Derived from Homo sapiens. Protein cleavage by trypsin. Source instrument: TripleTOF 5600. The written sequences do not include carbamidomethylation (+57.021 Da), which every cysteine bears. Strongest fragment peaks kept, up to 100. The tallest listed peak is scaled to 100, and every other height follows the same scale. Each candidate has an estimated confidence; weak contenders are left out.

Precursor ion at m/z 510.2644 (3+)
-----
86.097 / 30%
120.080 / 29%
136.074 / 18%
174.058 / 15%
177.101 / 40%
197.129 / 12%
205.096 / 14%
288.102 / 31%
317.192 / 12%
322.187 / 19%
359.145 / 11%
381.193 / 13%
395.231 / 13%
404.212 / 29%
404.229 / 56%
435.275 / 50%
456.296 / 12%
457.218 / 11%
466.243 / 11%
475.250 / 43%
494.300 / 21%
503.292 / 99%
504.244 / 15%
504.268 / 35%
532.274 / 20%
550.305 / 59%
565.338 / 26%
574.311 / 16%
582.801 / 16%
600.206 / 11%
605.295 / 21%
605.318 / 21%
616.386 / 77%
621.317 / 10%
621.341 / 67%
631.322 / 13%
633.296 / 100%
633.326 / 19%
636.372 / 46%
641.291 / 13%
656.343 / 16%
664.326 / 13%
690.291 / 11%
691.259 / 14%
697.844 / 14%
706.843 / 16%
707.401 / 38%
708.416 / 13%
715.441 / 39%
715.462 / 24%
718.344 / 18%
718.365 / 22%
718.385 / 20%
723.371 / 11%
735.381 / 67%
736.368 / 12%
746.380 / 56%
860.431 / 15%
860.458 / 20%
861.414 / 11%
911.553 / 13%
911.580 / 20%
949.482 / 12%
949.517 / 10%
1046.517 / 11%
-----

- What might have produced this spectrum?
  {"(ac)-MNAGSDPVVIVSAAR": "99%"}

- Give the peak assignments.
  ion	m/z
y3	317.192
y4	404.229
y5	503.292
y6	616.386
y7	715.441
y9	911.580
y9++	456.296
y13++	621.341
b1	174.058
b2	288.102
b3	359.145
b6-H2O	600.206
precursor-H2O+++	504.268
immonium L/I	86.097

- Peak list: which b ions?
  b1, b2 and b3.

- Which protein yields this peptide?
  Acetyl-CoA acetyltransferase, cytosolic (ACAT2, Q9BWD1), residues 1 to 15.

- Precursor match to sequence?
  Theoretical m/z 510.2645; mass error -0.1 ppm.

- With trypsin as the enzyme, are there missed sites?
  There are none.